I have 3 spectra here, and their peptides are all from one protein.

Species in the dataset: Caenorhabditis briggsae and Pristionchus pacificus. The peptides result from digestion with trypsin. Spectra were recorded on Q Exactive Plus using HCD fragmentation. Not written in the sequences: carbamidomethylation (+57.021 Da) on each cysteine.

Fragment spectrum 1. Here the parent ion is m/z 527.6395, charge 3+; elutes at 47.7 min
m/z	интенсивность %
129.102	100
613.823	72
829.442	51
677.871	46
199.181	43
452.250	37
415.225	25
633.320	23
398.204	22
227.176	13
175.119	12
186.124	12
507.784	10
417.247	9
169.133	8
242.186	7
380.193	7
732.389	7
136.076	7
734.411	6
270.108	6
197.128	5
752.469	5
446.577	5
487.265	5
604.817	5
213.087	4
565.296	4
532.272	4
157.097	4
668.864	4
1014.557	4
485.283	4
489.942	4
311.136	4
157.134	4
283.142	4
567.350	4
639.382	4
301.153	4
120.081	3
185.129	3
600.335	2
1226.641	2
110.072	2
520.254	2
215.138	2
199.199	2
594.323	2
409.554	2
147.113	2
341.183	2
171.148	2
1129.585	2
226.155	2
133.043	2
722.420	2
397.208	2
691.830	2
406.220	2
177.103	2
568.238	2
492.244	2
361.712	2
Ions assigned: y1 +R 175.12 | y3 +LE 417.25 | y4 +D 532.27 | y5 +T 633.32 | y6 +V 732.39 | y7 +P 829.44 | y7^2 415.23 | y9 +GK 1014.56 | y9^2 507.78 | y10 +D 1129.59 | y10^2 565.30 | y11 +P 1226.64 | y11^2 613.82 | y11^3 409.55 | y12^2 +K 677.87 | y12^3 452.25 | y13^2 +I 734.41 | y13^3 489.94 | b2 +II 227.18 | b5 +KPD 567.35 | b7 +GK 752.47 | b12^2 639.38 | y7-18^2 406.22 | y11-18^2 604.82 | y12-18^2 668.86 | b3-18^2 169.13 | a2 199.18 | internal-GK 186.12 | internal-PV 197.13 | internal-PD 213.09 | internal-KP 226.16 | internal-IK 242.19 | internal-PDG 270.11 | internal-DGK 301.15 | internal-KPD 341.18 | internal-KPDG 398.20 | internal-PDGKPV 594.32
ID: IIKPDGKPVTDLER (almost certain, 99%)

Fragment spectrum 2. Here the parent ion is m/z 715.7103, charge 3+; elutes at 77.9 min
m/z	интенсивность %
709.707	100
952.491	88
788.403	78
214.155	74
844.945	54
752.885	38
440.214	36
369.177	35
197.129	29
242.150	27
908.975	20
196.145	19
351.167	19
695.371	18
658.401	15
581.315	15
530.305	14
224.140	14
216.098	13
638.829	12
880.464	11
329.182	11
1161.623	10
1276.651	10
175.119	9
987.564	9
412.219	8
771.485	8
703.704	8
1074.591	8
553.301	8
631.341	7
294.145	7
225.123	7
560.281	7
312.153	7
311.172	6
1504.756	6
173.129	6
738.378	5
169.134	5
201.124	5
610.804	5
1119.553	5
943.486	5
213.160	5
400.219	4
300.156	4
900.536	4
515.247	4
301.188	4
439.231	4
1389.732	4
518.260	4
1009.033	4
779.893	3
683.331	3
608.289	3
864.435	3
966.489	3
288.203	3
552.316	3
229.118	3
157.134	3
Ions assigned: y1 +R 175.12 | y2 +L 288.20 | y4 +NQ 530.31 | y5 +K 658.40 | y6 +I 771.49 | y8 +SE 987.56 | y9 +S 1074.59 | y10 +S 1161.62 | y10^2 581.32 | y11 +D 1276.65 | y11^2 638.83 | y12 +L 1389.73 | y12^2 695.37 | y13 +D 1504.76 | y13^2 752.89 | y14^2 +A 788.40 | y15^2 +L 844.95 | y16^2 +A 880.46 | y17^2 +G 908.98 | y18^2 +S 952.49 | y19^2 +I 1009.03 | b2 +QI 242.15 | b3 +S 329.18 | y14-17^2 779.89 | y18-18^2 943.49 | b2-18 224.14 | b2-17 225.12 | b3-18 311.17 | b3-17 312.15 | b4-17 369.18 | b5-18 439.23 | b5-17 440.21 | b6-18 552.32 | b6-17 553.30 | b8-18 738.38 | b10-18 966.49 | a2 214.16 | a3 301.19 | p-18^3 709.71 | internal-IS-28 173.13 | internal-IS 201.12 | internal-SGA 216.10 | internal-DL 229.12 | internal-LAD 300.16
ID: QISGALADLDSSSEIKNQLR (almost certain, 99%)

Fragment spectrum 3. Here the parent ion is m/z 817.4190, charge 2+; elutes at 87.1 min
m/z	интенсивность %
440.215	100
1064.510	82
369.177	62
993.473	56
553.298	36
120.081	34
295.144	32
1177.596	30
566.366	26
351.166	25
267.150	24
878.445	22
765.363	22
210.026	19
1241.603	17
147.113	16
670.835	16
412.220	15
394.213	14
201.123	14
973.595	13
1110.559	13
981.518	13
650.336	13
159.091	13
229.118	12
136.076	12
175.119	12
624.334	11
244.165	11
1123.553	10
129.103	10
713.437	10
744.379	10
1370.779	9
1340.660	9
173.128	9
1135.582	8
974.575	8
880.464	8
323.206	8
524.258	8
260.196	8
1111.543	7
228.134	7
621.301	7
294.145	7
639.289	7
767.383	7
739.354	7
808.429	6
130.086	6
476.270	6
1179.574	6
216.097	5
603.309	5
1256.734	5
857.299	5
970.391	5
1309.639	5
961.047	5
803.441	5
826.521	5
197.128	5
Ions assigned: y1 +K 147.11 | y2 +I 260.20 | y4 +SE 476.27 | y6 +SS 650.34 | y7 +D 765.36 | y8 +L 878.45 | y9 +D 993.47 | y10 +A 1064.51 | y11 +L 1177.60 | y1-18 129.10 | y1-17 130.09 | y15-18^2 744.38 | b4-17 369.18 | b5-17 440.22 | b6-17 553.30 | b7-17 624.33 | internal-IS-28 173.13 | internal-IS 201.12 | internal-SGA 216.10 | internal-DL 229.12
ID: QISGALADLDSSSEIK (almost certain, 99%)

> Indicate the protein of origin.
40S ribosomal protein S7 (rps-7, C8CLU7, Pristionchus pacificus).

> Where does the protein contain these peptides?
IIKPDGKPVTDLER (8-21), QISGALADLDSSSEIK (22-37), QISGALADLDSSSEIKNQLR (22-41).

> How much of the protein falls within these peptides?
Sequence coverage: 34/194 residues, 18%.